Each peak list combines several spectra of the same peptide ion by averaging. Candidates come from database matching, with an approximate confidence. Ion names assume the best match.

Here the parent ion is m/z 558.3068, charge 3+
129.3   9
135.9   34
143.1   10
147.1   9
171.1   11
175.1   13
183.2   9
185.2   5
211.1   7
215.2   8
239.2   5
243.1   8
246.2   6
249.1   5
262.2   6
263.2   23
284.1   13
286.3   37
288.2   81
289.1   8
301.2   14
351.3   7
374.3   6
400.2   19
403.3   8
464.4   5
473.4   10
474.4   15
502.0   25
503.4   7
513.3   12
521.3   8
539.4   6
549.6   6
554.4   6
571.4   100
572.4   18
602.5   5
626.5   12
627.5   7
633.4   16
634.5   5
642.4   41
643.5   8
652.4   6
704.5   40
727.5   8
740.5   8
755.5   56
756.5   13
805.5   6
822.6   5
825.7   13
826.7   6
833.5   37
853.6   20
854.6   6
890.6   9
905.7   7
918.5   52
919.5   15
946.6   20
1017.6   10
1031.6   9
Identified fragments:
| m/z | ion |
|---|---|
| 571.4 | y5 |
| 288.2 | y2 |
| 918.5 | y8 or b7 |
| 642.4 | y6 |
| 286.3 | y5++ |
| 400.2 | b3 |
| 572.4 | y5 iso1 |
| 474.4 | y4 |
| 301.2 | b2 |
| 175.1 | y1 |
| 626.5 | b5 |
| 513.3 | b4 |
| 1031.6 | b8 |
| 643.5 | y6 iso1 |
| 403.3 | y3 |
| 554.4 | y5-NH3 |
Best hit: YHVLLEYLAPADLR
Confidence in the match: high, 99%
Molecular formula: C79H121N19O21
Monoisotopic mass: 1671.8984 Da
Share of listed intensity explained: 44%
Order not shown by the fragments: Y1-H2, E6-L8

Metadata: The sample was prepared from Zea mays. Fragmentation was done with HCD. Fragment masses are of low resolution, good to about 0.5 m/z.